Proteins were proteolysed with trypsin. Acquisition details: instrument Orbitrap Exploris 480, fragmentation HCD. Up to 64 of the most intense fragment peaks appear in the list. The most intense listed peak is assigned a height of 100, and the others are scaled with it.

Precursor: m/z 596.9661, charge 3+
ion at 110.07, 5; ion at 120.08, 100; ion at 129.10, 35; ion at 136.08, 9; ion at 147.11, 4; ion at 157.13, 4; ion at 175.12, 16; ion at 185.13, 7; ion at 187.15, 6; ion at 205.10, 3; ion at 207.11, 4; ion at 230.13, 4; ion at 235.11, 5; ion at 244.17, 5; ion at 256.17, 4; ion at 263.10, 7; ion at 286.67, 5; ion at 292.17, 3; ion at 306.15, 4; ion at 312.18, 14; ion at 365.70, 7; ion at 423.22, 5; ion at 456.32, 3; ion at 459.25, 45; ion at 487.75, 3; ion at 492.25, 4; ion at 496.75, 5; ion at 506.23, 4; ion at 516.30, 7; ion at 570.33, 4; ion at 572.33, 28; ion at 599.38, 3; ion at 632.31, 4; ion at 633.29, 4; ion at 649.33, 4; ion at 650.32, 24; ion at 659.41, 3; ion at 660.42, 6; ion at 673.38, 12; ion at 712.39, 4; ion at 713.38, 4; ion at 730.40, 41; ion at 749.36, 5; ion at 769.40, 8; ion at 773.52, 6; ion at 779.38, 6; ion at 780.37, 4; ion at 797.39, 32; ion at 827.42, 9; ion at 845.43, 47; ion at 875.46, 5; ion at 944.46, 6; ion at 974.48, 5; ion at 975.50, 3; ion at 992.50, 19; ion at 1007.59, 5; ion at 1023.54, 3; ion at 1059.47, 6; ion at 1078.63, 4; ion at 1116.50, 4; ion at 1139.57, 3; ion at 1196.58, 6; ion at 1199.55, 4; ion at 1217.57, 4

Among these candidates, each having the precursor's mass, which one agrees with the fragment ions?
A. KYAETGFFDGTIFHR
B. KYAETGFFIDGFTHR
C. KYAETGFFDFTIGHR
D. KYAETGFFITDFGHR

A
The counts of b and y ions that match are 25 for A, 16 for B, 18 for C and 15 for D.

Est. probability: 99%
Peak identities:
110.07 imm(H)
120.08 imm(F)
136.08 imm(Y)
175.12 y1
205.10 int GF
207.11 int YA-CO
230.13 y3^2+
235.11 int YA
263.10 int FD
286.67 y4^2+
292.17 b2
306.15 int TGF
312.18 y2
365.70 y6^2+
423.22 y7^2+
459.25 y3
487.75 y8-H2O^2+
492.25 b4
496.75 y8^2+
572.33 y4
632.31 b6-H2O
633.29 b6-NH3
649.33 y11^2+
650.32 b6
673.38 y5
712.39 y6-H2O
713.38 y6-NH3
730.40 y6
749.36 y13^2+
769.40 a7
779.38 b7-H2O
780.37 b7-NH3
797.39 b7
827.42 y7-H2O
845.43 y7
944.46 b8
974.48 y8-H2O
992.50 y8
1059.47 b9
1116.50 b10
1139.57 y9
1196.58 y10
1199.55 b11-H2O
1217.57 b11